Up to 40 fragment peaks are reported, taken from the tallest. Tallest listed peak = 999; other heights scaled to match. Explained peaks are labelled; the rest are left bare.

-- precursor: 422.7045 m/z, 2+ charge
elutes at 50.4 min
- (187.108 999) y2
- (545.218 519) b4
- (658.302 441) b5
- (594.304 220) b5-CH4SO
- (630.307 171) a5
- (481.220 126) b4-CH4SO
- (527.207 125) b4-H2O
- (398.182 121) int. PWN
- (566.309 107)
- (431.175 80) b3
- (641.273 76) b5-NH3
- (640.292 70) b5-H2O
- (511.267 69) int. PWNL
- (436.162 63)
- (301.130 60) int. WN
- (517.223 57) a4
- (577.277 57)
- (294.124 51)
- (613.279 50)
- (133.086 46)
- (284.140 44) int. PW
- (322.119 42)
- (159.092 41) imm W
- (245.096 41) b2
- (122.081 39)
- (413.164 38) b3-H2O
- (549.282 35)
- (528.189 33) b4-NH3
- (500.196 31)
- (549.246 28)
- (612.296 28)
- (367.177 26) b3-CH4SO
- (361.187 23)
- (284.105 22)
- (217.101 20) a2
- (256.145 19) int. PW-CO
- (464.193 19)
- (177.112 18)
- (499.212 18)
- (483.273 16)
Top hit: M[Oxidation]PWNLPA
Probability: 98%
Modifications: oxidation on M1; Formula: C39H57N9O10S; Calculated monoisotopic mass: 843.3949 Da; Precursor error: -0.5 ppm; Explained intensity: 83%; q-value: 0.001; Protein: Dihydrofolate reductase (folA, P0ABQ4); Location: 20-26; Residues the ladder does not order: M1-P2, P6-A7

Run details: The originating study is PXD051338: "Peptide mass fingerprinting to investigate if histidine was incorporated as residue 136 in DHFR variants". The biological material was derived from Escherichia coli. The sample: material: SDS-PAGE gel band of in vitro translated DHFR (PURE system); extract: in-gel Asp-N digest. Proteins were digested with Asp-N. MS instrument: Orbitrap Exploris 480.